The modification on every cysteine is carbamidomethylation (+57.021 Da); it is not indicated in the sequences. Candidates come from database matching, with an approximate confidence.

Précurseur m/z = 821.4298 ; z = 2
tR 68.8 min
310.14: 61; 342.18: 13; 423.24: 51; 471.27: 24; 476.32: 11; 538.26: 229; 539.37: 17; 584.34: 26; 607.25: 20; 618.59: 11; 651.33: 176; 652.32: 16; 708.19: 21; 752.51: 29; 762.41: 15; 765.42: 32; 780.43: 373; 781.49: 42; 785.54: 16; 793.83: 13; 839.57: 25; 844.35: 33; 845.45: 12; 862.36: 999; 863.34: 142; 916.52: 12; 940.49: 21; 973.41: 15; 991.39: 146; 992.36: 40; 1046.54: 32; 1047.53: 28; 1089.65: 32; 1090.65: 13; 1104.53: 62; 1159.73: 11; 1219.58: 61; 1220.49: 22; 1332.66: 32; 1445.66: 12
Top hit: (+26)-AVLIDLEPGTMDSVR
P(correct): 90%
Competing matches: -
Calculated mass: 1640.8444 Da
Precursor mass error: +0.4 ppm
Cleavages seen: 8 of 14
Order not shown by the fragments: A1-L3, M11-R15
Annotated peaks: b3 at 310.14 | b4 at 423.24 | b5 at 538.26 | b5 isotope at 539.37 | y5 at 607.25 | b6 at 651.33 | b6 isotope at 652.32 | y6 at 708.19 | a7 at 752.51 | b7-H2O at 762.41 | y7 at 765.42 | b7 at 780.43 | b7 isotope at 781.49 | y8-H2O at 844.35 | y8-H2O isotope at 845.45 | y8 at 862.36 | y8 isotope at 863.34 | y9-H2O at 973.41 | y9 at 991.39 | y9 isotope at 992.36 | y10 at 1104.53 | y11 at 1219.58 | y11 isotope at 1220.49 | y12 at 1332.66

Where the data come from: Source organism: Trypanosoma cruzi Dm28c. Recorded for this sample: strain: Dm28c; genotype: wild type. Digestion was done with trypsin. Measured on LTQ Orbitrap XL ETD. Fragment m/z values are accurate only to about 0.5.